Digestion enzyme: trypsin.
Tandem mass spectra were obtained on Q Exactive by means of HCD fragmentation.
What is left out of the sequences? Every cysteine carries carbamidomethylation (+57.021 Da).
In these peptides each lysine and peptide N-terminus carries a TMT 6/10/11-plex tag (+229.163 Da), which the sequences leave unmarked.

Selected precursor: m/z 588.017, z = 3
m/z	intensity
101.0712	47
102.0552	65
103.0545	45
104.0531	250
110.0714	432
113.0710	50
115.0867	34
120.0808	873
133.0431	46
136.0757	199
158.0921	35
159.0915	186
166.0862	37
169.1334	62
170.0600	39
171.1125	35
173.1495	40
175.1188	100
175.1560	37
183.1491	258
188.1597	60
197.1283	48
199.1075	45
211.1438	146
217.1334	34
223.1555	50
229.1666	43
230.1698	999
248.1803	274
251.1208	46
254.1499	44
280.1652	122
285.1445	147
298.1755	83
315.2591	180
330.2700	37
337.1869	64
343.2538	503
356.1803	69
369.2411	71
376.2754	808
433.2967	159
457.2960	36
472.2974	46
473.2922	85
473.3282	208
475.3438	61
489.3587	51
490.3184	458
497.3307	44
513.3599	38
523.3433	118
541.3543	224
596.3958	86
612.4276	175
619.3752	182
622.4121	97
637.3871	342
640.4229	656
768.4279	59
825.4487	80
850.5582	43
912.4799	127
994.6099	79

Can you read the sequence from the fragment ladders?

Given a precursor m/z of 588.017 and a charge of 3+, the neutral mass equals 1761.029 Da.

y series, read from the C-terminus, starting from water plus a proton (19.018):
y1 376.2754: +357.2576 = K(+229.16)
y2 490.3184: +114.0430 = N
y3 637.3871: +147.0687 = F
y4 768.4279: +131.0408 = M
y5 825.4487: +57.0208 = G
y6 912.4799: +87.0312 = S
How far from the last y ion to MH+? 849.56 = residues left unassigned

The b-ion series, read from the N-terminus, with a start of 1.007 (one proton):
b1 343.2538: +342.2465 = L/I with the terminal +229.16
b3 541.3543: +198.1005 = possibly P + T
b4 640.4229: +99.0686 = V
b6 850.5582: +210.1353 = possibly L/I + P
b8 994.6099: +144.0517 = possibly G + S

From these steps alone: L<198.1005>V<210.1353>SGMFNK. L stands for leucine or isoleucine, which have the same mass.

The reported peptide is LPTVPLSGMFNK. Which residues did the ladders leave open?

PT weighs 198.100, for the gap of 198.1005.
PL weighs 210.137, for the gap of 210.1353.
Calculated mass 1761.026 Da; observed 1761.029 Da.

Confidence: firm, 99%
Annotated peaks:
immonium M	104.05
immonium F	120.08
internal VP-CO	169.13
internal PT-CO	171.11
internal PL-CO	183.15
internal VP	197.13
internal PT	199.11
internal PL	211.14
tag ion	230.17
internal PTV-H2O	280.17
internal PTV	298.18
a1	315.26
b1	343.25
y1	376.28
y2-NH3	473.29
y2	490.32
a3	513.36
b3-H2O	523.34
b3	541.35
a4	612.43
y3-H2O	619.38
b4-H2O	622.41
y3	637.39
b4	640.42
y4	768.43
y5	825.45
b6	850.56
y6	912.48
b8	994.61